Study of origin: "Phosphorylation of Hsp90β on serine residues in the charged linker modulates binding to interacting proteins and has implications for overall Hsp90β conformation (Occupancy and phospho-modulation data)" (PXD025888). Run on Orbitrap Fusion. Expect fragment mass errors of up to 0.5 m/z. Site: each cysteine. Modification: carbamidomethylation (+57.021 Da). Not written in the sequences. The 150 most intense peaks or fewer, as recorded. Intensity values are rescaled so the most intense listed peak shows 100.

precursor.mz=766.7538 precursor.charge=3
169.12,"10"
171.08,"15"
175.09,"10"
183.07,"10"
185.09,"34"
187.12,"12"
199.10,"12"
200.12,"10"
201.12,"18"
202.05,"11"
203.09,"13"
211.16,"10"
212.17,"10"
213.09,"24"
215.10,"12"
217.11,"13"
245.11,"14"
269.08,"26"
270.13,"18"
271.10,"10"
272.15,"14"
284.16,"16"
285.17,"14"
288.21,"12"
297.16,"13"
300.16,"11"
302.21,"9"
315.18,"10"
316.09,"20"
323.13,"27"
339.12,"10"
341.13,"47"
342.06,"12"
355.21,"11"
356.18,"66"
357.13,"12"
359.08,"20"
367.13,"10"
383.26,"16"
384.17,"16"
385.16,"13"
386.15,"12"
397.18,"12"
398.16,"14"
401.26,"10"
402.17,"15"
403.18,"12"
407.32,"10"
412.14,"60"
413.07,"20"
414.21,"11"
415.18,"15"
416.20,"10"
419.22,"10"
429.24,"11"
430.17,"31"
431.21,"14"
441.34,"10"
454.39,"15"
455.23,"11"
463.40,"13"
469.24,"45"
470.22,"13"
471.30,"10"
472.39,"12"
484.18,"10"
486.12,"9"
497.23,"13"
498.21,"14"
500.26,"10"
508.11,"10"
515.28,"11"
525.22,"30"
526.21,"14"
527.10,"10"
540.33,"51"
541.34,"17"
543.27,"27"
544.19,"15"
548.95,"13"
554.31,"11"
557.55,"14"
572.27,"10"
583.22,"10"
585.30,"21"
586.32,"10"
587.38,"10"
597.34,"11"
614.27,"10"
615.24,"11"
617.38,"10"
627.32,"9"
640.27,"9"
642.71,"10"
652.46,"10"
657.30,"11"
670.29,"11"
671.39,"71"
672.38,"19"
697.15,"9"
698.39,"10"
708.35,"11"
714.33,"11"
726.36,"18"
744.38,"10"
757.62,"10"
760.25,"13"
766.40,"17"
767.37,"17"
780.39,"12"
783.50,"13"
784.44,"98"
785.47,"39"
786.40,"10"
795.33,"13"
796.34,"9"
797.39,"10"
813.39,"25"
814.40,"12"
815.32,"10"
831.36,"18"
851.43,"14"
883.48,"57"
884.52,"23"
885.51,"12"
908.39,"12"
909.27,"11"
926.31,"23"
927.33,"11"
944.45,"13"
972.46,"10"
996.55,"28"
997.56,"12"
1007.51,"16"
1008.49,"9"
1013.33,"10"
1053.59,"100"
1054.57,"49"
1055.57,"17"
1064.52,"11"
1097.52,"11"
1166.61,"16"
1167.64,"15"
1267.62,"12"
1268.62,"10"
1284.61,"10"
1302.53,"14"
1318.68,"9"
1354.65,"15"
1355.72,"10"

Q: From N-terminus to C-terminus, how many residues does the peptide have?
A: The peptide is 22 residues long.

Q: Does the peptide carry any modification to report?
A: Yes, the peptide carries a heavy SILAC label on K22.

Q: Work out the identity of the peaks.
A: y2 269.08, y3 356.18, y4 469.24, y5 540.33, y6 671.39, y7 784.44, y8 883.48, y9 996.55, y10 1053.59, y11 1166.61, b3 359.08, b4 430.17, b5 543.27, b6 657.30, b7 744.38, b8 831.36, b9 944.45, b13 1302.53, b14++ 708.35, y3-NH3 339.12, b2-H2O 213.09, b3-H2O 341.13, b4-H2O 412.14, b5-H2O 525.22, b6-NH3 640.27, b7-H2O 726.36, b8-H2O 813.39, a2 203.09, y3 13C 357.13, b4-H2O 13C 413.07, y4 13C 470.22, y5 13C 541.34, y6 13C 672.38, y7 13C 785.47, y8 13C 884.52, y9 13C 997.56, y10 13C 1054.57, y11 13C 1167.64

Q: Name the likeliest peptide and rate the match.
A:
1. ETQAINSSLSTLGLVIMALSNK[Label:13C(6)15N(2)] (confidence 0.99)

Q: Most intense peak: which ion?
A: The ion y10 gives the peak at m/z 1053.59; it corresponds to the last 10 residues (GLVIMALSNK), charge 1+.

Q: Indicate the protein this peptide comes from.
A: Kinesin-like protein KIFC1 (KIFC1, Q9BW19), residues 588 to 609.

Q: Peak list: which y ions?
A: y2, y3, y4, y5, y6, y7, y8, y9, y10 and y11.

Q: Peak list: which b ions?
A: b3, b4, b5, b6, b7, b8, b9, b13 and b14.